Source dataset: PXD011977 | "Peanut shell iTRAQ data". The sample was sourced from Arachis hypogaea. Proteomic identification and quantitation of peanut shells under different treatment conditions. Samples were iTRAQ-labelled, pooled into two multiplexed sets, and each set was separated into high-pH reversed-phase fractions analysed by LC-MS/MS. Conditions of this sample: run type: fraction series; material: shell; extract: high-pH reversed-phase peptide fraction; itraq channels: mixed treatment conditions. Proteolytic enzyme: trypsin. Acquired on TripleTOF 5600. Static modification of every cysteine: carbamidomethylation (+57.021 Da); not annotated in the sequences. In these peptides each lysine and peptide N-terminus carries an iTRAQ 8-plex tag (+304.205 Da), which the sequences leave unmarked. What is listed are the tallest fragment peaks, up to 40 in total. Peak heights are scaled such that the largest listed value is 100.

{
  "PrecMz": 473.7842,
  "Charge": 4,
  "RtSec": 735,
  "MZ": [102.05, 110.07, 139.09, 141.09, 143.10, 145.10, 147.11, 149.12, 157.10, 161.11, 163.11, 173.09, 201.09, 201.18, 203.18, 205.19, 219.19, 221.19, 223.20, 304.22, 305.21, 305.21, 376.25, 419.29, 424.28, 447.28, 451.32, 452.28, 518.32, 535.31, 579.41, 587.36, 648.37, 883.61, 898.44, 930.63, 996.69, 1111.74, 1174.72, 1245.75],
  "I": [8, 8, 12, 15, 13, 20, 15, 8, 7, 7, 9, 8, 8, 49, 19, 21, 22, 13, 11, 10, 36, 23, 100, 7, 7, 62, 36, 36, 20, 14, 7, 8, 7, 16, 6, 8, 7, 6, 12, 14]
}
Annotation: 102.05 -> Imm-E; 376.25 -> b1; 419.29 -> a2; 447.28 -> b2; 451.32 -> y1; 518.32 -> b3; 587.36 -> y7++; 930.63 -> y5
Peptide call: AAAEADQIRPLK via the M+1 peak 85%
Backbone bonds with an ion: 6 of 11
Residues whose order the peaks leave open: E4-A5, D6-Q7, I8-L11